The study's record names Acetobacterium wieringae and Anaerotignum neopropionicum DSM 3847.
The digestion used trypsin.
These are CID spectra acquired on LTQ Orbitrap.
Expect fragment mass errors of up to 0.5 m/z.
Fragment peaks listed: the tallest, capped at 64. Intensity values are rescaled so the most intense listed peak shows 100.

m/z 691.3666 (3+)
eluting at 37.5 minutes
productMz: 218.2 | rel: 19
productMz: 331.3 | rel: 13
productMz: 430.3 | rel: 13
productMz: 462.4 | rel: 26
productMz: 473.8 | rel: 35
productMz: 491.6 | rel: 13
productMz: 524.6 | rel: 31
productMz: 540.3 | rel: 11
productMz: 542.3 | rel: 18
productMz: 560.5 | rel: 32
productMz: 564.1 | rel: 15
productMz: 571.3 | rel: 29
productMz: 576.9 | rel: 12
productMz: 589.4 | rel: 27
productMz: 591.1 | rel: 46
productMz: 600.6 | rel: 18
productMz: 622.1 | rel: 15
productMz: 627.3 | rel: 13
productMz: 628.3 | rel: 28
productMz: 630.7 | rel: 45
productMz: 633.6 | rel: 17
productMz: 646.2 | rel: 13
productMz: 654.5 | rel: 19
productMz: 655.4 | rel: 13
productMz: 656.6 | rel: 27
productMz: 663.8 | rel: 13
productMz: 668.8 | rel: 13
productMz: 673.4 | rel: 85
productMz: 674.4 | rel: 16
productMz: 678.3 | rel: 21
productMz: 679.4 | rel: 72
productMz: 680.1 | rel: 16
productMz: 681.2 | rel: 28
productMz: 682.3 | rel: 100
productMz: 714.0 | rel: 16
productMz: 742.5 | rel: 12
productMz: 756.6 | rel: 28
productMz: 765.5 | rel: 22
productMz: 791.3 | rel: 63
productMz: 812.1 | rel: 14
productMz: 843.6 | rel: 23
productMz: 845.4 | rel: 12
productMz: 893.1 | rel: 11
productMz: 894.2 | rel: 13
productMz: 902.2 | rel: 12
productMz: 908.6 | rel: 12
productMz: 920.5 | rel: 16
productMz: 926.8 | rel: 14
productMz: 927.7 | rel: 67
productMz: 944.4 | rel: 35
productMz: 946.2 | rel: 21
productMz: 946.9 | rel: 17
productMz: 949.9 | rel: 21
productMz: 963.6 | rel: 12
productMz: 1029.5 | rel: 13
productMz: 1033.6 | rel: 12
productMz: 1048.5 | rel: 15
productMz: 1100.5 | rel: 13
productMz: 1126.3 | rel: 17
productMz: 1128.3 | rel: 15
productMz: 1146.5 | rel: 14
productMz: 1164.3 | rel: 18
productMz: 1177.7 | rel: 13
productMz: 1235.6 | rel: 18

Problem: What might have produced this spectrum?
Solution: EANDLGVIC[Carbamidomethyl]GVTTNPSLIAK
P(correct): 0.99
Other possibilities: none in contention

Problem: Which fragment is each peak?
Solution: {"218.2": "y2", "331.3": "y3", "628.3": "y6", "742.5": "y7", "843.6": "y8", "944.4": "y9", "1100.5": "y11", "630.7": "y12++", "765.5": "y15++", "430.3": "b4", "1029.5": "b10", "681.2": "b7-H2O", "682.3": "b7-NH3", "714.0": "b14-H2O++", "927.7": "b18++ or y18-H2O++"}

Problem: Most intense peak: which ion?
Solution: The ion at m/z 682.3 is b7-NH3, corresponding to the first 7 residues (EANDLGV), charge 1+ after loss of ammonia.